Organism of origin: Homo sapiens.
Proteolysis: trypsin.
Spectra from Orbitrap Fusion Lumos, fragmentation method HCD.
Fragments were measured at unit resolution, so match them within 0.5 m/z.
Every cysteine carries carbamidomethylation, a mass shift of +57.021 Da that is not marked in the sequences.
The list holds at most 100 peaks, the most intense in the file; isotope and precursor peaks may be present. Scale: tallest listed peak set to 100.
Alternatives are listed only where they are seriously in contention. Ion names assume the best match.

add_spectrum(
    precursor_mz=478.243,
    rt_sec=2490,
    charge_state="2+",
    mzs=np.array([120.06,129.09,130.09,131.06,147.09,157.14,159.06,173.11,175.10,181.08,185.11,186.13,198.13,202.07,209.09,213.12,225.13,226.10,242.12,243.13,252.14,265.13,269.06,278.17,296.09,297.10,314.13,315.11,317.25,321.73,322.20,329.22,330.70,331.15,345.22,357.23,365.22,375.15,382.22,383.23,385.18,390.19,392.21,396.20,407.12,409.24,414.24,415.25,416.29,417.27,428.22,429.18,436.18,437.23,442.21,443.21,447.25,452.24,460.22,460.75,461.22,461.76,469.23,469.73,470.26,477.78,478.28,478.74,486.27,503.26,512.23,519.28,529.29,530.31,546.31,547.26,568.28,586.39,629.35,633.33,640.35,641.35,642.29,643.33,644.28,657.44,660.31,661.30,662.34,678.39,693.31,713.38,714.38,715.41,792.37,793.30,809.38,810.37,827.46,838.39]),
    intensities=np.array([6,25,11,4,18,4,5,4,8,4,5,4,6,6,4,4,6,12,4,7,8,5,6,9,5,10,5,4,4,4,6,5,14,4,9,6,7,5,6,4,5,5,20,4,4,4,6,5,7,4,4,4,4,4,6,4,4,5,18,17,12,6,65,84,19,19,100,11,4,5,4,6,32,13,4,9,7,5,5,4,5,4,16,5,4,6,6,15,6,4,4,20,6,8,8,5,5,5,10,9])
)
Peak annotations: 147.09: y(1) +K | 278.17: y(2) +M | 392.21: y(3) +N | 529.29: y(4) +H | 642.29: y(5) +L | 713.38: y(6) +A | 827.46: y(7) +N | 243.13: b(2) +QN | 314.13: b(3) +A | 678.39: b(6) +LHN | 809.38: b(7) +M | 129.09: y(1)-H2O | 375.15: y(3)-NH3 | 512.23: y(4)-NH3 | 225.13: b(2)-H2O | 226.10: b(2)-NH3 | 296.09: b(3)-H2O | 297.10: b(3)-NH3 | 409.24: b(4)-H2O | 546.31: b(5)-H2O | 547.26: b(5)-NH3 | 660.31: b(6)-H2O | 661.30: b(6)-NH3 | 792.37: b(7)-NH3 | 469.73: precursor-H2O(2+) | 530.31: y(4) isotope | 643.33: y(5) isotope | 662.34: b(6)-NH3 isotope | 714.38: y(6) isotope | 793.30: b(7)-NH3 isotope
Putative peptide: QNALHNMK
P(correct): 99%
Modifications: none
Formula: C39H66N14O12S
Theoretical neutral mass: 954.4705 Da
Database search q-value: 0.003
Protein match: CUGBP Elav-like family member 1 (CELF1, Q92879)
Position in protein: 76-83
Species: Homo sapiens
Precursor neutral mass: 954.471 Da
Peptide ends: one end was not made by the enzyme